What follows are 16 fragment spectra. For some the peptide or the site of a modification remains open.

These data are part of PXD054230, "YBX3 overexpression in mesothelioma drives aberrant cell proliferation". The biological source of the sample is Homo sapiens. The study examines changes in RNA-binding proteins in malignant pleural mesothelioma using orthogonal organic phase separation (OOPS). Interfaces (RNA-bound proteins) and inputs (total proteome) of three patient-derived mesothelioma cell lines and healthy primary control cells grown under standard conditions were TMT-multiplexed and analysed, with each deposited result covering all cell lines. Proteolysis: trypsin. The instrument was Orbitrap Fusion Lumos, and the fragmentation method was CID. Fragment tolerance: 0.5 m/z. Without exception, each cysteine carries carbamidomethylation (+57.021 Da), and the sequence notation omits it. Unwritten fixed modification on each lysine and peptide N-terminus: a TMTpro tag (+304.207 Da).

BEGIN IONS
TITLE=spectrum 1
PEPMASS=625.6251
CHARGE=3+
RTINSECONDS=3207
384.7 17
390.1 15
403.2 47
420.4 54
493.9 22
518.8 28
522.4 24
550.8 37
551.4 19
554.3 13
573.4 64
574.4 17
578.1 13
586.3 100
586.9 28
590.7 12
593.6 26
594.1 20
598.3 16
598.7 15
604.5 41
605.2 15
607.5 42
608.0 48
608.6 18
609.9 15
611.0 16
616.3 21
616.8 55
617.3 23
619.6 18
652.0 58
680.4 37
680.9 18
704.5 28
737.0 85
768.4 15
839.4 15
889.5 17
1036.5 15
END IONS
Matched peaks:
  403.2 y3 +NNR
  573.4 y5 +GI
  704.5 y6 +M
  889.5 y9 +GGA
  1036.5 y10 +M[+15.9949]
  518.8 y10++
  554.3 y11++ +A
  768.4 b4
  839.4 b5 +A
  522.4 b7++ +M[+15.9949]G
  550.8 b8++ +G
  586.3 b9++ +A
  652.0 b10++ +M
  680.4 b11++ +G
  737.0 b12++ +I
  574.4 y5 isotope
Match: M[+15.9949]GQMAM[+15.9949]GGAMGINNR
Confidence in the match: likely
Also possible: MGQM[+15.9949]AM[+15.9949]GGAMGINNR (unlikely)
These differ only in where the modification sits.
Protein: Non-POU domain-containing octamer-binding protein (NONO, Q15233); Observed mass: 1873.853 Da

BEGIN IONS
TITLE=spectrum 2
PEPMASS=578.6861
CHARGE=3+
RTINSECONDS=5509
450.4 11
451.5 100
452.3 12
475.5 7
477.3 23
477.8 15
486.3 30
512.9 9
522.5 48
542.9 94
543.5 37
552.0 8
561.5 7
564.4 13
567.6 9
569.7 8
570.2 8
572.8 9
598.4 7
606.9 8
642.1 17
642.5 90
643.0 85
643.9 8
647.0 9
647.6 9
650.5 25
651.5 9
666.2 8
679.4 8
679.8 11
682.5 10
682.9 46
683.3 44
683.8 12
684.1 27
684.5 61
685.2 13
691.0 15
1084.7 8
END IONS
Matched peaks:
  451.5 y1 +K
  522.5 y2 +A
  650.5 y3 +Q
  486.3 b6++
  1084.7 b7 +L
  542.9 b7++
  606.9 b8++ +Q
  642.5 b9++ +A
  452.3 y1 isotope
  651.5 y3 isotope
Match: AAFITYLQAK
Confidence in the match: confident
Formula: C70[13C]14H134N14[15N]4O20; Protein: Msx2-interacting protein (SPEN, Q96T58); Observed mass: 1733.036 Da; Order not fixed by the main ion series: A1-Y6

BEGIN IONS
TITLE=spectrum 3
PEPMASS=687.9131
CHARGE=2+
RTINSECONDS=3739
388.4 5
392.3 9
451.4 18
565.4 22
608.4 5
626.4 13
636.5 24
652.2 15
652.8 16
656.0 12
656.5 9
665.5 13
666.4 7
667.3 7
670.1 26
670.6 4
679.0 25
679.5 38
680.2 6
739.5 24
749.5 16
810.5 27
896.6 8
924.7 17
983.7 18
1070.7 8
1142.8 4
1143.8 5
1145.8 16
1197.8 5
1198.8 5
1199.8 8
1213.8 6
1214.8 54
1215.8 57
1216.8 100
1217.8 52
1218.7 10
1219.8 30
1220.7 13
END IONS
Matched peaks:
  451.4 y1 +K
  565.4 y2 +N
  636.5 y3 +A
  749.5 y4 +L
  983.7 y6 +SF
  392.3 b1 +S
  626.4 b3 +SF
  739.5 b4 +L
  810.5 b5 +A
  924.7 b6 +N
  608.4 b3-H2O
  679.0 precursor-H2O++
Match: SSFLANK
Confidence in the match: confident
Formula: C50[13C]14H105N11[15N]4O17; Protein: Kinesin-like protein KIF14 (KIF14, Q15058); Observed mass: 1373.812 Da; Order not fixed by the main ion series: S2-F3

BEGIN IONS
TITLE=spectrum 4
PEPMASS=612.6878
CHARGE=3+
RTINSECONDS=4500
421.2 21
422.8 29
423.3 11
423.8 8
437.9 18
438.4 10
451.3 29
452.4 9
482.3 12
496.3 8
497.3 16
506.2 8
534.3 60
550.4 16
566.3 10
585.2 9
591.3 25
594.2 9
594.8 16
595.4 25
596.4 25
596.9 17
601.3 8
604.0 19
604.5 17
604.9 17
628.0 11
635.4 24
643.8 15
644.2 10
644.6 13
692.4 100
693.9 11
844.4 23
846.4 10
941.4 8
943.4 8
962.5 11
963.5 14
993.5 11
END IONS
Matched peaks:
  451.3 y1 +K
  550.4 y2 +V
  437.9 y6++
  962.5 b5
  594.2 b8++ +PGA
  643.8 b9++ +V
  692.4 a3
  452.4 y1 isotope
Match: YHDIEPGAVVK
Confidence in the match: probable
Formula: C72[13C]14H136N16[15N]4O23; Protein: Protein RRP5 homolog (PDCD11, Q14690); Observed mass: 1835.042 Da; Order not fixed by the main ion series: Y1-E5, P6-A8

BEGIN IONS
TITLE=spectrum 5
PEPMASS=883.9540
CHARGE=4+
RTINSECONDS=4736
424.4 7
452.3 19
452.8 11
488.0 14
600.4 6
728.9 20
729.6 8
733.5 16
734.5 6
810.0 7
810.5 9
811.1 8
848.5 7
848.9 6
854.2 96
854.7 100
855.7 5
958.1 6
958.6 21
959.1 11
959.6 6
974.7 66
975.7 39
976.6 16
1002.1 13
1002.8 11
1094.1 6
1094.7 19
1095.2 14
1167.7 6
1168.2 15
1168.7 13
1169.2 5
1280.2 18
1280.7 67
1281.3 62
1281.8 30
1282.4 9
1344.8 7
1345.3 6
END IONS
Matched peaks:
  958.1 y17++
  1094.1 y20++ +GQS
  1167.7 y21++ +F
  1280.2 y24++ +PGA
  854.2 y24+++
  733.5 b5
  452.3 b7++ +LG
  974.7 b8 +A
  488.0 b8++
  810.0 b15++
  734.5 b5 isotope
Match: VGGTNLGAPGAFGQSPFSQPPAPPHQNTFPPR
Confidence in the match: possible
Observed mass: 3531.787 Da

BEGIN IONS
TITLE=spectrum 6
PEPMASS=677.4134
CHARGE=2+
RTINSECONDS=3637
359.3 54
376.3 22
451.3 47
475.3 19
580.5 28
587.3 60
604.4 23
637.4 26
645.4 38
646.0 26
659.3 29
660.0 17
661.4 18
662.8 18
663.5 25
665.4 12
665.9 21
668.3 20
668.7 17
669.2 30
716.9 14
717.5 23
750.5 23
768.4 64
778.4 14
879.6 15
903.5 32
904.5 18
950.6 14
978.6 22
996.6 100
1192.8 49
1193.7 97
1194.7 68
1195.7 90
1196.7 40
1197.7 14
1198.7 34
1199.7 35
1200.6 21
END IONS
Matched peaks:
  451.3 y1 +K
  580.5 y2 +E
  637.4 y3 +G
  750.5 y4 +L
  879.6 y5 +E
  978.6 y6 +V
  376.3 b1 +A
  475.3 b2 +V
  604.4 b3 +E
  717.5 b4 +L
  903.5 b6 +GE
  668.3 precursor-H2O++
  904.5 b6 isotope
Match: AVELGEK
Confidence in the match: confident
Formula: C48[13C]14H106N10[15N]4O18; Protein: Ubiquitin carboxyl-terminal hydrolase 7 (USP7, Q93009); Observed mass: 1352.812 Da; Order not fixed by the main ion series: none

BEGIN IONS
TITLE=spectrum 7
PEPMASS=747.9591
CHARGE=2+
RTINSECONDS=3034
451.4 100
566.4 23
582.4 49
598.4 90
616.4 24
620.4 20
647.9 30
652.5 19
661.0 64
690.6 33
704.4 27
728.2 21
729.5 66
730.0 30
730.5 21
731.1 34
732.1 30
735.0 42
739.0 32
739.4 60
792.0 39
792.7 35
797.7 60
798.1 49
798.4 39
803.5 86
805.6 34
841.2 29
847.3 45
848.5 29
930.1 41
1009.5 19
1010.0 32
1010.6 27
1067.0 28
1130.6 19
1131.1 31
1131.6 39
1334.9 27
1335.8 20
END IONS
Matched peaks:
  451.4 y1 +K
  805.6 y5
  690.6 b4
  739.4 precursor-H2O++
Match: VQGTPVASK
Confidence in the match: possible
Observed mass: 1493.904 Da

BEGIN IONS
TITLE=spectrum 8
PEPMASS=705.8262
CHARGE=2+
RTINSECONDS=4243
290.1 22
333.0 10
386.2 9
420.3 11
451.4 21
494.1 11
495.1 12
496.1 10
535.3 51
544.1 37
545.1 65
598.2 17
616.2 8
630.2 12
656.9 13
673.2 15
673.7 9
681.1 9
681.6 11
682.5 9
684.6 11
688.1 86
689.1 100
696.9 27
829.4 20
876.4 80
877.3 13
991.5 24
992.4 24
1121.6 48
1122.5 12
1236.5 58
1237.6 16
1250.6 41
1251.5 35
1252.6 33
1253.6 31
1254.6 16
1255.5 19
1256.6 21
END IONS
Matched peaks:
  290.1 y2 +DR
  876.4 y6
  991.5 y7 +D
  420.3 b1 +D
  535.3 b2 +D
  829.4 b4 +FF
  1121.6 b6 +YE
  1236.5 b7 +D
  696.9 precursor-H2O++
  877.3 y6 isotope
  1122.5 b6 isotope
  1237.6 b7 isotope
Match: DDFFYEDR
Confidence in the match: confident
Formula: C58[13C]7H88N12[15N]2O21; Protein: RNA-binding protein 7 (RBM7, Q9Y580); Observed mass: 1409.638 Da; Order not fixed by the main ion series: Y5-E6

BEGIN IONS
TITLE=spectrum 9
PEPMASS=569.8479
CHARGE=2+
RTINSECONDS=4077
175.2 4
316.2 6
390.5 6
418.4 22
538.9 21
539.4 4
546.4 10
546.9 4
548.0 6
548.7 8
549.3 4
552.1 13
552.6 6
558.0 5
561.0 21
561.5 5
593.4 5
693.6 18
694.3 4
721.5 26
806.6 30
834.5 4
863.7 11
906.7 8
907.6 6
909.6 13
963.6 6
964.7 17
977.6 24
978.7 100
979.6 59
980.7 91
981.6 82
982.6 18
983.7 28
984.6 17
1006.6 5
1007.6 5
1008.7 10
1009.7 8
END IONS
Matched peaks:
  175.2 y1 +R
  593.4 y5
  721.5 y6 +Q
  418.4 b1 +I
  546.4 b2 +Q
  693.6 b3 +F
  806.6 b4 +L
  863.7 b5 +G
  964.7 b6 +T
  316.2 y3-NH3
  390.5 a1
  561.0 precursor-H2O++
Match: IQFLGTR
Confidence in the match: possible
Also possible: LQFLGTR (possible)
These differ only by I and L, which have the same mass.
Observed mass: 1137.681 Da

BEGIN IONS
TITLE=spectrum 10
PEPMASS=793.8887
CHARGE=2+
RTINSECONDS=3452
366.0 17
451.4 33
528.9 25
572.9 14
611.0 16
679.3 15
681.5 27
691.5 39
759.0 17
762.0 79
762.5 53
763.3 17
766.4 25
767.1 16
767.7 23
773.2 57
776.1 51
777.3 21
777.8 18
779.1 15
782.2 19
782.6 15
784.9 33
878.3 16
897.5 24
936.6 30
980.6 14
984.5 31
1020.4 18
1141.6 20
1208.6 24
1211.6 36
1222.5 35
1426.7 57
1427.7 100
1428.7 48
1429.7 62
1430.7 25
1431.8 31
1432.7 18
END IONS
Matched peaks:
  1211.6 y10
  980.6 b6
  1208.6 b8 +VE
  784.9 precursor-H2O++
Match: AGQCVCVEGFR
Confidence in the match: probable
Formula: C60[13C]7H108N18[15N]2O20S2; Protein: Tenascin-X (TNXB, P22105); Observed mass: 1585.763 Da; Order not fixed by the main ion series: G2-C6, V7-E8, G9-R11

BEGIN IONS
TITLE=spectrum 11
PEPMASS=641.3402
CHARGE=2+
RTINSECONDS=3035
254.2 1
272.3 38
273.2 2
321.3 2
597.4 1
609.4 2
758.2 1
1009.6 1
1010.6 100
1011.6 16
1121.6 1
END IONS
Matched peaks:
  272.3 y2 +PR
  597.4 b2 +YE
  1010.6 b6
  1011.6 b6 isotope
Match: YEINADPR
Confidence in the match: probable
Formula: C50[13C]7H89N13[15N]2O18; Protein: Trophoblast glycoprotein (TPBG, Q13641); Observed mass: 1280.666 Da; Order not fixed by the main ion series: Y1-E2, I3-D6, P7-R8

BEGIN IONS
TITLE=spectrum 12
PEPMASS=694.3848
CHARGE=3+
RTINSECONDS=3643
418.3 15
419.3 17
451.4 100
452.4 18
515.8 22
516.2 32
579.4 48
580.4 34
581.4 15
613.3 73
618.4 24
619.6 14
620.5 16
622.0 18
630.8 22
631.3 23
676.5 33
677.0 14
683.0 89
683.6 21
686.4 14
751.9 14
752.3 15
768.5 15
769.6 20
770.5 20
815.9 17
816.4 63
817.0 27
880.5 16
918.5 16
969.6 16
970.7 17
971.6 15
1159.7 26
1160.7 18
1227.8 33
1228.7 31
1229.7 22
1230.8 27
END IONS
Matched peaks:
  451.4 y1 +K
  579.4 y2 +Q
  419.3 b1 +N
  516.2 b6++
  1159.7 b7 +E
  631.3 b8++ +T
  752.3 b10++ +QN
  816.4 b11++ +Q
  676.5 y3-NH3
  770.5 b4-H2O
  622.0 b8-H2O++
  452.4 y1 isotope
  1160.7 b7 isotope
Match: NLQQELETQNQK
Confidence in the match: probable
Formula: C76[13C]14H151N21[15N]4O30; Protein: Kinesin-like protein KIF23 (KIF23, Q02241); Observed mass: 2080.133 Da; Order not fixed by the main ion series: L2-L6, Q9-N10

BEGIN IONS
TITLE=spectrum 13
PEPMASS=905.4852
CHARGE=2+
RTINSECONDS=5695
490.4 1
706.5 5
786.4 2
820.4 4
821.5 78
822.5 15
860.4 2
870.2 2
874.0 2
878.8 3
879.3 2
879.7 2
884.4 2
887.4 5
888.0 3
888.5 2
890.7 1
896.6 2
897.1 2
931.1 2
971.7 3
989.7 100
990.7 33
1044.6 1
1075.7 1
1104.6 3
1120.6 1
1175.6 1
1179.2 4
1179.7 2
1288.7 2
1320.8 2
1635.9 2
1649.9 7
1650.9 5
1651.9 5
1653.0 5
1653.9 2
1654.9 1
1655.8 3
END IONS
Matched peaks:
  989.7 y9
  1104.6 y10 +D
  706.5 b4
  821.5 b5 +D
  1288.7 b10
  971.7 y9-H2O
  1044.6 b8-H2O
  896.6 precursor-H2O++
  822.5 b5 isotope
  990.7 y9 isotope
Match: GQSEDPGSLLSLFR
Confidence in the match: probable
Formula: C73[13C]7H129N19[15N]2O26; Protein: Amino acid transporter heavy chain SLC3A2 (SLC3A2, P08195); Observed mass: 1808.956 Da; Order not fixed by the main ion series: G1-E4, P6-L10, S11-R14

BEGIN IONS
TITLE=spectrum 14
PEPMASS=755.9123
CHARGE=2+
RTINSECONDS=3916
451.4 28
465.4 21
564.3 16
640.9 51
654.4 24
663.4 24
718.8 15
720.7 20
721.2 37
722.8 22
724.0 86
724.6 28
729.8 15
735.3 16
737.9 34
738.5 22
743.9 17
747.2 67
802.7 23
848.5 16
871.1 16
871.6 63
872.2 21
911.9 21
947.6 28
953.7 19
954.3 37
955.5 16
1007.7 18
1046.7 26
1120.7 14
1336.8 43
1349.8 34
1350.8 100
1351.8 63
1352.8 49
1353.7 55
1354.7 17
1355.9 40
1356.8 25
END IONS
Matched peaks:
  848.5 y8
  947.6 y9 +V
  1046.7 y10 +V
  465.4 b1 +C
  564.3 b2 +V
  663.4 b3 +V
  1007.7 b7
  1120.7 b8 +I
  1336.8 b10 +TD
  747.2 precursor-H2O++
Match: CVVSSLGITDR
Confidence in the match: confident
Formula: C57[13C]7H112N16[15N]2O21S; Protein: Protein RRP5 homolog (PDCD11, Q14690); Observed mass: 1509.810 Da; Order not fixed by the main ion series: S4-G7, T9-D10

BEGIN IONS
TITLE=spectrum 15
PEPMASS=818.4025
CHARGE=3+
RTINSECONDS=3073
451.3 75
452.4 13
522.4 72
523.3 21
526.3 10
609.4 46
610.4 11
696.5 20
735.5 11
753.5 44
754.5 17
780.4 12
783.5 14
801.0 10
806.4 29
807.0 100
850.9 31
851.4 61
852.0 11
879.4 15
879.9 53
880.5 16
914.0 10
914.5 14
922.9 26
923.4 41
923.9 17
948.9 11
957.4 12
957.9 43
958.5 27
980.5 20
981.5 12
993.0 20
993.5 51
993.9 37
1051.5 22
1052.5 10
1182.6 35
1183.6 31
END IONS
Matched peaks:
  451.3 y1 +K
  522.4 y2 +A
  609.4 y3 +S
  696.5 y4 +S
  753.5 y5 +G
  980.5 b7
  1051.5 b8 +A
  526.3 b8++
  1182.6 b9 +M
  850.9 b15++
  879.4 b16++ +G
  922.9 b17++ +S
  735.5 y5-H2O
  914.0 b17-H2O++
  957.4 b18-H2O++
  993.0 b19-H2O++
  806.4 b14-H2O++ or y6-H2O
  452.4 y1 isotope
  523.3 y2 isotope
  610.4 y3 isotope
  754.5 y5 isotope
  981.5 b7 isotope
  1052.5 b8 isotope
  1183.6 b9 isotope
Match: TAEDSTAAMSSDSAAGSSAK
Confidence in the match: probable
Formula: C86[13C]14H167N23[15N]4O41S; Protein: RNA-binding protein 47 (RBM47, A0AV96); Observed mass: 2452.186 Da; Order not fixed by the main ion series: T1-A7, S10-A15

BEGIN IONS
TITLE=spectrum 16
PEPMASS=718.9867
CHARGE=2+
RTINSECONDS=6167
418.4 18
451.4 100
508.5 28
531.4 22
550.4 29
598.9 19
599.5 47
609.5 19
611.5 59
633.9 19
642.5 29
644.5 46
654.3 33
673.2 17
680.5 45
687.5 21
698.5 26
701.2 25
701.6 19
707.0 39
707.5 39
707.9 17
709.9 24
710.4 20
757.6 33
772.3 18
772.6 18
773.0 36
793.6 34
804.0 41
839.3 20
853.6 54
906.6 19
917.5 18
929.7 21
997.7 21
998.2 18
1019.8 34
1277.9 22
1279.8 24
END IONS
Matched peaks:
  451.4 y1 +K
  508.5 y2 +G
  609.5 y3 +T
  680.5 y4 +A
  793.6 y5 +I
  906.6 y6 +L
  1019.8 y7 +L
  418.4 b1 +L
  531.4 b2 +L
  644.5 b3 +L
  757.6 b4 +I
  929.7 b6 +AT
  709.9 precursor-H2O++
Match: LLLIATGK
Confidence in the match: confident
Formula: C55[13C]14H123N11[15N]4O16; Protein: Anillin (ANLN, Q9NQW6); Observed mass: 1435.959 Da; Order not fixed by the main ion series: none